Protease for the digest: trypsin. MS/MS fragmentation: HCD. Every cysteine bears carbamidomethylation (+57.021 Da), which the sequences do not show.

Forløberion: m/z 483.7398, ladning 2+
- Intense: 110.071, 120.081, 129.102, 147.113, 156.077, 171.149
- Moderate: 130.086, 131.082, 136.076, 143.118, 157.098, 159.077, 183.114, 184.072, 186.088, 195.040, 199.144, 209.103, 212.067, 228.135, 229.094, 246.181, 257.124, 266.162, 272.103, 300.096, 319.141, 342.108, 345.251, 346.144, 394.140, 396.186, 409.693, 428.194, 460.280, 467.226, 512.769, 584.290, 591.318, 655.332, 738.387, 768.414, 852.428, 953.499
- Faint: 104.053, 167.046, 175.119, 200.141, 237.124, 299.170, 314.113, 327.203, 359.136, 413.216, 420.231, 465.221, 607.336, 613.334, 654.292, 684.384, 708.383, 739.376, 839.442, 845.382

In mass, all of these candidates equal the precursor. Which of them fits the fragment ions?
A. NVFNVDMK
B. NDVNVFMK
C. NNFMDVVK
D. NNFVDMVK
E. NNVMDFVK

C.

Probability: 0.99
Fragment ions:
immonium M	104.053
immonium F	120.081
y1-H2O+	129.102
y1-NH3+	130.086
y1+	147.113
b2-NH3+	212.067
b2+	229.094
y2+	246.181
y3+	345.251
internal-MDV	346.144
b3-NH3+	359.136
internal-FMD	394.140
y4+	460.280
y5+	591.318
y6+	738.387
y7+	852.428